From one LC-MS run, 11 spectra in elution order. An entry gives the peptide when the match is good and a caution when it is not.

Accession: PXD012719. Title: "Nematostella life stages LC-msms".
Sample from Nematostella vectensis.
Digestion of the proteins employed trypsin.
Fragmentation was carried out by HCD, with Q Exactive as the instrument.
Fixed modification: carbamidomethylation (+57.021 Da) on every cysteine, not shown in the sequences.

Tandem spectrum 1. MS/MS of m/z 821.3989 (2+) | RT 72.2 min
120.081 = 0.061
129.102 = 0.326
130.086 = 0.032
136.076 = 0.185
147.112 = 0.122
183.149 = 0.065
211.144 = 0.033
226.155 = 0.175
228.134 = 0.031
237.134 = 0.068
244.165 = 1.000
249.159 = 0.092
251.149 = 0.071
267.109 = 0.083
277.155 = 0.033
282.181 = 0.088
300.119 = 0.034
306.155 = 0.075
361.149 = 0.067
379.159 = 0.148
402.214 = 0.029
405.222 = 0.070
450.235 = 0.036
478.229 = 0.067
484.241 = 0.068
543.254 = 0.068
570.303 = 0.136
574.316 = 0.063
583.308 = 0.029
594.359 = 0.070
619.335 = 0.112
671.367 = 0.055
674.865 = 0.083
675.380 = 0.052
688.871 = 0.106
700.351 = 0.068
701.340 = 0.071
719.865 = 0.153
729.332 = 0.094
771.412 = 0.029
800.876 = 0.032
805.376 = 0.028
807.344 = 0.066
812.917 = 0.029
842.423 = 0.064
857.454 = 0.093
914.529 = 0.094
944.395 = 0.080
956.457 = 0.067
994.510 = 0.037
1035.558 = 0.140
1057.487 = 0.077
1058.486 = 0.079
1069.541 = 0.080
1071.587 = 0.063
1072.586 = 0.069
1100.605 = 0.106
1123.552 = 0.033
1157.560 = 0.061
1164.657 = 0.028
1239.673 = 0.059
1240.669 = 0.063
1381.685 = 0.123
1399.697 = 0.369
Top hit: SDPIAVLHMQDNSGR isolated at M+2
Posterior probability: 0.60
Neutral mass: 1640.783 Da (M+2 peak)
Matched peaks:
807.34: y(7)
944.40: y(8) +H
1057.49: y(9) +L
300.12: b(3) +SDP
484.24: b(5) +IA
583.31: b(6) +V
1058.49: y(9) iso1

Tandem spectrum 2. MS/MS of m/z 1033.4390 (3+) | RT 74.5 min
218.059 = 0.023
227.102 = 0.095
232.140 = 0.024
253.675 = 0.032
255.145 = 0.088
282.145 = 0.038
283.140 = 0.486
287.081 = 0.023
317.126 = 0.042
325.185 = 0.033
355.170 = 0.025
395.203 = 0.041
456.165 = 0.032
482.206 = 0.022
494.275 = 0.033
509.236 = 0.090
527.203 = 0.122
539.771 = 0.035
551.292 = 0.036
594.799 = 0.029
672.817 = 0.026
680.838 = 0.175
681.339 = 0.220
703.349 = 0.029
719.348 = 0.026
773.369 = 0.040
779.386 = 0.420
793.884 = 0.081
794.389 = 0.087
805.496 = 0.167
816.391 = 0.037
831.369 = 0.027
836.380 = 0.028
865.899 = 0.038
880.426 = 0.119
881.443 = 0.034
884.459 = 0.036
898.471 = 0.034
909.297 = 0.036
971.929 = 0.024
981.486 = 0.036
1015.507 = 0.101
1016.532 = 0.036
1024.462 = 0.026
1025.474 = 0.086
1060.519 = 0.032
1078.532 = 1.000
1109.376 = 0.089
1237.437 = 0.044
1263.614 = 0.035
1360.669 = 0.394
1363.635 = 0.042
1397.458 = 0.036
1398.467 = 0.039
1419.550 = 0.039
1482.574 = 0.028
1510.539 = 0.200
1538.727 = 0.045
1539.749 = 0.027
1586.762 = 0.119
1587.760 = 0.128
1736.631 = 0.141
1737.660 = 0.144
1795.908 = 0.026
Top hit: GSCSCYGHAEQCLPEPGQPTTPGMVYGR isolated at M+2
Posterior probability: 0.98
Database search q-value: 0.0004; Neutral mass: 3097.295 Da (M+2 peak)
Matched peaks:
232.14: y(2) +GR
395.20: y(3) +Y
494.28: y(4) +V
779.39: y(7) +PGM
880.43: y(8) +T
981.49: y(9) +T
1078.53: y(10) +P
539.77: y(10)++
1263.61: y(12) +GQ
1360.67: y(13) +P
680.84: y(13)++
1586.76: y(15) +PE
793.88: y(15)++
909.30: b(8)
1109.38: b(10) +AE
1237.44: b(11) +Q
1397.46: b(12) +C
1510.54: b(13) +L
1736.63: b(15) +PE
1060.52: y(10)-H2O
594.80: y(11)-H2O++
287.08: b(3)-H2O
227.10: PE internal
283.14: PGQ internal
509.24: PEPGQ internal
681.34: y(13)++ iso1
794.39: y(15)++ iso1
1398.47: b(12) iso1
1587.76: y(15) iso1

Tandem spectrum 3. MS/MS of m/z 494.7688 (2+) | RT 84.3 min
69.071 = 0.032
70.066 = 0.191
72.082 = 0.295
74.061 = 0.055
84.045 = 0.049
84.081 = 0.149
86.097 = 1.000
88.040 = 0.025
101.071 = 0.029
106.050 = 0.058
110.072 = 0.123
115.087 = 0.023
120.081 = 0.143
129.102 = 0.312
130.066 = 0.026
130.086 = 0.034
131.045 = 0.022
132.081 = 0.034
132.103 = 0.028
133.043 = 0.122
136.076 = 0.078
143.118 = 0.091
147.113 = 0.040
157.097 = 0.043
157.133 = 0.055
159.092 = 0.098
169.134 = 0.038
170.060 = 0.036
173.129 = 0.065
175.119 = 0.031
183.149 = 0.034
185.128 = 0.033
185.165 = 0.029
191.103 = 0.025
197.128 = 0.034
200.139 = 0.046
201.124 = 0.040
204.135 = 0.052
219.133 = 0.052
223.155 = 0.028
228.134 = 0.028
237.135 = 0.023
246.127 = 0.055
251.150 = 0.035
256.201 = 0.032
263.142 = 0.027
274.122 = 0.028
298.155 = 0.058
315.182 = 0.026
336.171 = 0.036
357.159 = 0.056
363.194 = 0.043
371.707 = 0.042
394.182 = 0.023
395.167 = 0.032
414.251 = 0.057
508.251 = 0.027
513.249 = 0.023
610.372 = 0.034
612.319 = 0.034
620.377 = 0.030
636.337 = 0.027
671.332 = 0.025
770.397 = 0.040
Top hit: WKVPVCIS
Posterior probability: 0.65
Neutral mass: 987.523 Da
Matched peaks:
106.05: y(1) +S
219.13: y(2) +I
315.18: b(2) +WK
414.25: b(3) +V
610.37: b(5) +PV
770.40: b(6) +C
88.04: y(1)-H2O
201.12: y(2)-H2O
298.16: b(2)-NH3
169.13: VP-CO internal
197.13: VP internal
246.13: CI-CO internal
274.12: CI internal
357.16: PVC internal
70.07: immonium P
72.08: immonium V
84.08: immonium K-NH3
86.10: immonium L/I
133.04: immonium C(cam)
159.09: immonium W

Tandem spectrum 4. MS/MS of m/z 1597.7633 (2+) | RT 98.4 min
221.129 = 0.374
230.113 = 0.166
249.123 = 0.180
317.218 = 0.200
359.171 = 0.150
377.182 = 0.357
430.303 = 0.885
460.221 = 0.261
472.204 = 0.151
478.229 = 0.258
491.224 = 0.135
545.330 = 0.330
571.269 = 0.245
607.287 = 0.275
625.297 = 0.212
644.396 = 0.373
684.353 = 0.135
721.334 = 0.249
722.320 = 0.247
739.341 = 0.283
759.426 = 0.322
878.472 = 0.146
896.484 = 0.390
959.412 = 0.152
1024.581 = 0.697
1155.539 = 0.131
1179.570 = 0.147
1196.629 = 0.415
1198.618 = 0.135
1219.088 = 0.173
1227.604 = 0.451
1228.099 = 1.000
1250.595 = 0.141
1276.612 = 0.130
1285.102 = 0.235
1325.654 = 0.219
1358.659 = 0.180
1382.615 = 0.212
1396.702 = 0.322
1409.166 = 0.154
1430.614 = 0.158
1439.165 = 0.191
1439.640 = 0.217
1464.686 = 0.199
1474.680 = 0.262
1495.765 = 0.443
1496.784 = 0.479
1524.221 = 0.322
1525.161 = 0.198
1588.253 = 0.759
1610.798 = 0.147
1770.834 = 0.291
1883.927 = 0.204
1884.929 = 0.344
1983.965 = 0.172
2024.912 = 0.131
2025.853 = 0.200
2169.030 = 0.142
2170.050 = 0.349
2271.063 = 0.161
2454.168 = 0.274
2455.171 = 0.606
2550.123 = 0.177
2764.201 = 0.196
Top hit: TFQTFN[Deamidated]PSTGEVICDVAEGDKHDVDIAVK isolated at M+1
Posterior probability: 0.60
Other candidates: TFQTFNPSTGEVICDVAEGDKHDVDIAVK isolated at M+2, 0.30
Deamidation and a 13C precursor both add about 1 Da.
Neutral mass: 3193.512 Da (M+1 peak)
Matched peaks for the leading candidate:
317.22: y(3) +AVK
430.30: y(4) +I
545.33: y(5) +D
644.40: y(6) +V
759.43: y(7) +D
896.48: y(8) +H
1024.58: y(9) +K
1196.63: y(11) +GD
1325.65: y(12) +E
1396.70: y(13) +A
1495.77: y(14) +V
1610.80: y(15) +D
1770.83: y(16) +C
1883.93: y(17) +I
2169.03: y(20) +GEV
2454.17: y(23) +PST
1227.60: y(23)++
1285.10: y(24)++ +N[Deamidated]
1358.66: y(25)++ +F
1409.17: y(26)++ +T
249.12: b(2) +TF
377.18: b(3) +Q
478.23: b(4) +T
625.30: b(5) +F
2550.12: b(23)
2764.20: b(25) +VD
1382.62: b(25)++
1439.17: b(26)++ +I
1474.68: b(27)++ +A
1524.22: b(28)++ +V
878.47: y(8)-H2O
1219.09: y(23)-NH3++
1276.61: y(24)-NH3++
1464.69: y(27)-NH3++
359.17: b(3)-H2O
460.22: b(4)-H2O
607.29: b(5)-H2O
722.32: b(6)-H2O
1430.61: b(26)-NH3++
221.13: a(2)
1588.25: precursor-H2O++
230.11: QT internal
472.20: PSTGE internal
571.27: PSTGEV internal
1228.10: y(23)++ iso1
1884.93: y(17) iso1
2170.05: y(20) iso1
2455.17: y(23) iso1

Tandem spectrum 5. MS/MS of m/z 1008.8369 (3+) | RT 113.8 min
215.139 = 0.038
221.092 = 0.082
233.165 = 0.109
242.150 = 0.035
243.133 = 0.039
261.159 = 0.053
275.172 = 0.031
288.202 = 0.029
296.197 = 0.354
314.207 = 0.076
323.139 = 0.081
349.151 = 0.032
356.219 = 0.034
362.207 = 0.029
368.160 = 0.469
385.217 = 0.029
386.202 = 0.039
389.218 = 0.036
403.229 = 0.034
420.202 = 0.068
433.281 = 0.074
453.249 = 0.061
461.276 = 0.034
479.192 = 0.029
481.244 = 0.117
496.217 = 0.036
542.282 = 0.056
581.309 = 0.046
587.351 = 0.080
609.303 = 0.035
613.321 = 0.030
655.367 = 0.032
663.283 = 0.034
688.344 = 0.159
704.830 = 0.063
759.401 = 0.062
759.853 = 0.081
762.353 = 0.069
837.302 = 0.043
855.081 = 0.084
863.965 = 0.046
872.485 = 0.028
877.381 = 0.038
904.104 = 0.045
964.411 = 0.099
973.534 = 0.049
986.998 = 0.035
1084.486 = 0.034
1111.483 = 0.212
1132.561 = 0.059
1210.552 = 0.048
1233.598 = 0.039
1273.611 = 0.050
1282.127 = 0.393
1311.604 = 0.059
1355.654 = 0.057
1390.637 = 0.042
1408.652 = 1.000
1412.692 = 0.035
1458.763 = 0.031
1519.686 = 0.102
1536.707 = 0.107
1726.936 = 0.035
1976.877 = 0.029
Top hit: VTLFPSDYQMDGRPAMQITLGDAIQQK isolated at M+1
Posterior probability: 0.90
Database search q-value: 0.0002; Neutral mass: 3023.489 Da (M+1 peak)
Matched peaks:
275.17: y(2) +QK
403.23: y(3) +Q
587.35: y(5) +AI
759.40: y(7) +GD
872.49: y(8) +L
973.53: y(9) +T
1726.94: y(16)
863.97: y(16)++
987.00: y(18)++ +MD
1132.56: y(20)++ +YQ
1233.60: y(22)++ +SD
1282.13: y(23)++ +P
1355.65: y(24)++ +F
904.10: y(24)+++
314.21: b(3) +VTL
461.28: b(4) +F
385.22: y(3)-H2O
386.20: y(3)-NH3
1273.61: y(23)-NH3++
296.20: b(3)-H2O
1210.55: b(22)-NH3++
433.28: a(4)
362.21: TLF internal

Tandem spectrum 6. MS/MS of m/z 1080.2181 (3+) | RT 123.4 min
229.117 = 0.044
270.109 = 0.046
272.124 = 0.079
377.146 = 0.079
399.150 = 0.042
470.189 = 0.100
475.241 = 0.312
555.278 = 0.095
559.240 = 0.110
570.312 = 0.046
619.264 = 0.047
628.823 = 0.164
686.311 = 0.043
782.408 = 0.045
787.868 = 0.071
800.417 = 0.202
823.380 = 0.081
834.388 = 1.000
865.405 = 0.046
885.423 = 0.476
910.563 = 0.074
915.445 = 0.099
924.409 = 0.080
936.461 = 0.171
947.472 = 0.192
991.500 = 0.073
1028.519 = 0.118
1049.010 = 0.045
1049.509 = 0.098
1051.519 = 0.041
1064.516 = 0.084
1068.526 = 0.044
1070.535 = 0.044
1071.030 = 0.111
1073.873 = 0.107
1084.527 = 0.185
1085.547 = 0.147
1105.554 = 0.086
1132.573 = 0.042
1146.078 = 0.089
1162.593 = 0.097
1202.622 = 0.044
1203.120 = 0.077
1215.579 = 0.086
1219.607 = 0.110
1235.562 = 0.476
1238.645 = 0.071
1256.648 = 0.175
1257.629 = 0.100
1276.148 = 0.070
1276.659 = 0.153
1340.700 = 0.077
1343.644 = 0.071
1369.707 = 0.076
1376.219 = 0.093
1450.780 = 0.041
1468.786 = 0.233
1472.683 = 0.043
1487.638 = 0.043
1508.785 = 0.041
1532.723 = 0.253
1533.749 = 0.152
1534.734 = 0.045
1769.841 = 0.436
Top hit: ESAEAAKIDLLDLVPVTEQMHIPFDYHR isolated at M+1
Posterior probability: 0.99
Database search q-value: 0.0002; Neutral mass: 3237.632 Da (M+1 peak)
Matched peaks:
475.24: y(3) +YHR
834.39: y(6) +PFD
947.47: y(7) +I
1084.53: y(8) +H
1215.58: y(9) +M
1343.64: y(10) +Q
1472.68: y(11) +E
1769.84: y(14) +PVT
885.42: y(14)++
991.50: y(16)++ +LV
1049.01: y(17)++ +D
1105.55: y(18)++ +L
1219.61: y(20)++ +DL
1276.15: y(21)++ +I
559.24: b(6)
800.42: b(8) +KI
915.45: b(9) +D
1028.52: b(10) +L
1256.65: b(12) +LD
628.82: b(12)++
1369.71: b(13) +L
1468.79: b(14) +V
1146.08: b(21)++
1202.62: b(22)++ +I
270.11: b(3)-H2O
399.15: b(4)-H2O
470.19: b(5)-H2O
782.41: b(8)-H2O
1238.65: b(12)-H2O
1450.78: b(14)-H2O
1073.87: precursor-H2O+++
229.12: ID internal
272.12: AEA internal
555.28: PVTEQ internal
1049.51: y(17)++ iso1
1203.12: b(22)++ iso1
1276.66: y(21)++ iso1

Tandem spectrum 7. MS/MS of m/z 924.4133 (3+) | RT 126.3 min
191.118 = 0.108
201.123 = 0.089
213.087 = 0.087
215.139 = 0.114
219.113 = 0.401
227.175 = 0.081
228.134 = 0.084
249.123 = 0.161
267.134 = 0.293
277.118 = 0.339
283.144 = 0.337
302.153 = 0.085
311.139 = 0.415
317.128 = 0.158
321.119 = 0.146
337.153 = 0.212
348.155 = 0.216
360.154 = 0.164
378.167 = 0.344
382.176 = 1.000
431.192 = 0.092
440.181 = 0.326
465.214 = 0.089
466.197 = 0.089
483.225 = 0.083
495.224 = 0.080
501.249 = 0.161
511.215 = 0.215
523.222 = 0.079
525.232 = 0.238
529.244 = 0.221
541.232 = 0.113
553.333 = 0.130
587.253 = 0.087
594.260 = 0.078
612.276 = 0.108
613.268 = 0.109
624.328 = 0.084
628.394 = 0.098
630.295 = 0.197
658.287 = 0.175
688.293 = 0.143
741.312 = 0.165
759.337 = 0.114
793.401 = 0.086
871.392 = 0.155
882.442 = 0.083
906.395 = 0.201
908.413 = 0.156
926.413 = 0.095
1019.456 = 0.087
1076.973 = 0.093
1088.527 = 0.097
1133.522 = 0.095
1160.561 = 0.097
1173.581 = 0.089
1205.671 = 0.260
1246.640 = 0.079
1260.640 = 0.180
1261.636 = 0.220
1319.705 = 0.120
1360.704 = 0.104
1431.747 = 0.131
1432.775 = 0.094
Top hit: NSFNFWFNPADDKTGGMLMAGAYTN isolated at M+2
Posterior probability: 0.60
Neutral mass: 2770.218 Da (M+2 peak)
Matched peaks:
525.23: y(5)
871.39: b(15)++

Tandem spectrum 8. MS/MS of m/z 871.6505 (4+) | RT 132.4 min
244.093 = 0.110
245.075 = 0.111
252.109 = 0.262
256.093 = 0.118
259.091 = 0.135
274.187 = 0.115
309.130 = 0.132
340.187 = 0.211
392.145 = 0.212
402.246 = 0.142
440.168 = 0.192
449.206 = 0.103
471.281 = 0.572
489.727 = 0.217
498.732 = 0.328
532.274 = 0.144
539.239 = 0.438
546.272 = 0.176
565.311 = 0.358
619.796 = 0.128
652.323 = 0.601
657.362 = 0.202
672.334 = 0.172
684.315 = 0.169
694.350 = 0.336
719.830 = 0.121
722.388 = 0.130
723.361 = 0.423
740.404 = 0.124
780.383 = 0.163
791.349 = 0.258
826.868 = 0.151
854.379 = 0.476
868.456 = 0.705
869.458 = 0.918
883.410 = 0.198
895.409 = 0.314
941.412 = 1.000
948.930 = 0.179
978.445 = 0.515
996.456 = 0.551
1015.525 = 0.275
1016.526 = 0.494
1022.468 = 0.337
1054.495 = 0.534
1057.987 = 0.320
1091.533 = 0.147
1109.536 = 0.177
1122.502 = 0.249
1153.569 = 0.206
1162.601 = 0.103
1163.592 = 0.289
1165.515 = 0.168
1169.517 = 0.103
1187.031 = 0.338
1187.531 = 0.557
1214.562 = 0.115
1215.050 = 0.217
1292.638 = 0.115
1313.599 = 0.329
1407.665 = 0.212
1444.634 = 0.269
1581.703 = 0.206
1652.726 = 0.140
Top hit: NHGMVIAGDTIEEAFMLAHMCVLSCEYQVR isolated at M+2
Posterior probability: 0.99
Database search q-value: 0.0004; Neutral mass: 3482.573 Da (M+2 peak)
Matched peaks:
274.19: y(2) +VR
402.25: y(3) +Q
565.31: y(4) +Y
694.35: y(5) +E
854.38: y(6) +C
941.41: y(7) +S
1054.50: y(8) +L
1153.57: y(9) +V
1313.60: y(10) +C
1444.63: y(11) +M
1581.70: y(12) +H
791.35: y(12)++
1652.73: y(13) +A
826.87: y(13)++
883.41: y(14)++ +L
948.93: y(15)++ +M
1022.47: y(16)++ +F
1057.99: y(17)++ +A
1122.50: y(18)++ +E
1187.03: y(19)++ +E
252.11: b(2) +NH
309.13: b(3) +G
440.17: b(4) +M
539.24: b(5) +V
652.32: b(6) +I
723.36: b(7) +A
780.38: b(8) +G
895.41: b(9) +D
996.46: b(10) +T
498.73: b(10)++
1109.54: b(11) +I
619.80: b(12)++ +E
684.32: b(13)++ +E
719.83: b(14)++ +A
1214.56: b(22)++
978.45: b(10)-H2O
489.73: b(10)-H2O++
1091.53: b(11)-H2O
546.27: b(11)-H2O++
244.09: AGD internal
259.09: EE internal
1187.53: y(19)++ iso1

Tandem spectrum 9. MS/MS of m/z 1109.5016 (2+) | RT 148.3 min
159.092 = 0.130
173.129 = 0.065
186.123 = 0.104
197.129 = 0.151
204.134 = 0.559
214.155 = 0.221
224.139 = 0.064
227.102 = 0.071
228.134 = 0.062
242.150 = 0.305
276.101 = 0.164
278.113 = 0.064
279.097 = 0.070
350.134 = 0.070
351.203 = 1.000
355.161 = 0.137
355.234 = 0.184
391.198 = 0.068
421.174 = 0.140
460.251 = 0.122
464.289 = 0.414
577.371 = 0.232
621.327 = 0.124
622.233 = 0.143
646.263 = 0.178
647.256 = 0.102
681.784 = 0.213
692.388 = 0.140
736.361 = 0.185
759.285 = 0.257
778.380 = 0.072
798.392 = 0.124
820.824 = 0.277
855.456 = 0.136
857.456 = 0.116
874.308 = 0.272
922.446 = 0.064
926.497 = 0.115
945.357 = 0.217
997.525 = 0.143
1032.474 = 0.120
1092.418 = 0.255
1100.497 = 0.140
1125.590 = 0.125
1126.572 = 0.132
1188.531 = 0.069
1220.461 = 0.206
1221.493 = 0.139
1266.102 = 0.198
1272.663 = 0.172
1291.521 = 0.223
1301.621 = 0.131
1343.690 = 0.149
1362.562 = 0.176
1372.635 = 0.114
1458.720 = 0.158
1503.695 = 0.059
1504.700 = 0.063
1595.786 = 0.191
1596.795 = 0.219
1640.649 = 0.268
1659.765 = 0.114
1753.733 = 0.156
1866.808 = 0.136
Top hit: SGMTNMHDAFQAAYDIIFGK isolated at M+1
Posterior probability: 0.90
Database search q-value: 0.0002; Neutral mass: 2216.989 Da (M+1 peak)
Matched peaks:
204.13: y(2) +GK
351.20: y(3) +F
464.29: y(4) +I
577.37: y(5) +I
692.39: y(6) +D
855.46: y(7) +Y
926.50: y(8) +A
997.53: y(9) +A
1125.59: y(10) +Q
1272.66: y(11) +F
1343.69: y(12) +A
1458.72: y(13) +D
1595.79: y(14) +H
798.39: y(14)++
276.10: b(3) +SGM
622.23: b(6) +TNM
759.29: b(7) +H
874.31: b(8) +D
945.36: b(9) +A
1092.42: b(10) +F
1220.46: b(11) +Q
1291.52: b(12) +A
646.26: b(12)++
1362.56: b(13) +A
681.78: b(13)++
1640.65: b(15) +YD
820.82: b(15)++
1753.73: b(16) +I
1866.81: b(17) +I
186.12: y(2)-H2O
1100.50: precursor-NH3++
279.10: YD internal
350.13: AYD internal
421.17: AAYD internal
1596.80: y(14) iso1

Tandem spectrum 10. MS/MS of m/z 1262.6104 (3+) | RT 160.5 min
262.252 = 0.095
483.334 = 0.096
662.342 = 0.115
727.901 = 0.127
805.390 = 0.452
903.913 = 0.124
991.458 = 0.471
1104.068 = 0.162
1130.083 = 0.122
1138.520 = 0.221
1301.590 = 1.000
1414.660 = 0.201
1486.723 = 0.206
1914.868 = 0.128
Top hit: IKPYDDLNPITALIVN[Deamidated]EETCAIYFADGEEETLK
Posterior probability: 0.45
Other candidates: IKPYDDLNPITALIVNEETCAIYFADGEEETLK isolated at M+1, 0.10
Deamidation and a 13C precursor both add about 1 Da.
Neutral mass: 3784.809 Da
Matched peaks for the leading candidate:
805.39: y(7)
991.46: y(9) +AD
1138.52: y(10) +F
1301.59: y(11) +Y
1414.66: y(12) +I
727.90: b(13)++
662.34: b(12)-H2O++

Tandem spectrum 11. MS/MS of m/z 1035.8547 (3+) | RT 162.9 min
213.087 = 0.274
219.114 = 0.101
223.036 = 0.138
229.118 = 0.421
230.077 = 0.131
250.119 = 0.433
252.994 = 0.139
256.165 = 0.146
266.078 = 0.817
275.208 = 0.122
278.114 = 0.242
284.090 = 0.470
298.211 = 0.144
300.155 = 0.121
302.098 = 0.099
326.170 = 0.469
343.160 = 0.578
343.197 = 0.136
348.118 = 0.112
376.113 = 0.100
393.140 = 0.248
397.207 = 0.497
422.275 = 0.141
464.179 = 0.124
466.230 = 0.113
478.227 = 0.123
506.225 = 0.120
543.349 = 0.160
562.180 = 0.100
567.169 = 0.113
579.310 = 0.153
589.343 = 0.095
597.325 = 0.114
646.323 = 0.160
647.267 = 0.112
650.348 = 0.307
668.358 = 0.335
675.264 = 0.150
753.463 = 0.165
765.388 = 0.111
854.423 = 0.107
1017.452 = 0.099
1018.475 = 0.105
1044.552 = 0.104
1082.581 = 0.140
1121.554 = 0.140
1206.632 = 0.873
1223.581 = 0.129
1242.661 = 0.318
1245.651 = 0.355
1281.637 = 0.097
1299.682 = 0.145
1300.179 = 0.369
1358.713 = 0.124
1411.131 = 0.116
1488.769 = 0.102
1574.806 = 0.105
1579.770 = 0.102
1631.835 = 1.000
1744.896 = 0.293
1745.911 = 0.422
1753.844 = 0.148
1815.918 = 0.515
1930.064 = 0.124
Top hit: LDNYDAPDIASIAIGSELYEEAFAIFKK isolated at M+2
Posterior probability: 0.99
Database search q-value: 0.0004; Neutral mass: 3104.542 Da (M+2 peak)
Matched peaks:
275.21: y(2) +KK
422.28: y(3) +F
753.46: y(6) +FAI
1082.58: y(9) +EEA
1245.65: y(10) +Y
1358.71: y(11) +L
1574.81: y(13) +SE
1631.84: y(14) +G
1744.90: y(15) +I
1815.92: y(16) +A
1206.63: y(22)++
1299.68: y(24)++ +DA
229.12: b(2) +LD
343.16: b(3) +N
506.23: b(4) +Y
1017.45: b(9)
675.26: b(6)-NH3
478.23: a(4)
298.21: IAI internal
300.16: DIA internal
326.17: PDI internal
343.20: ASIA internal
393.14: DNY internal
397.21: APDI internal
464.18: NYDA internal
597.33: PDIASI internal
1300.18: y(24)++ iso1
1745.91: y(15) iso1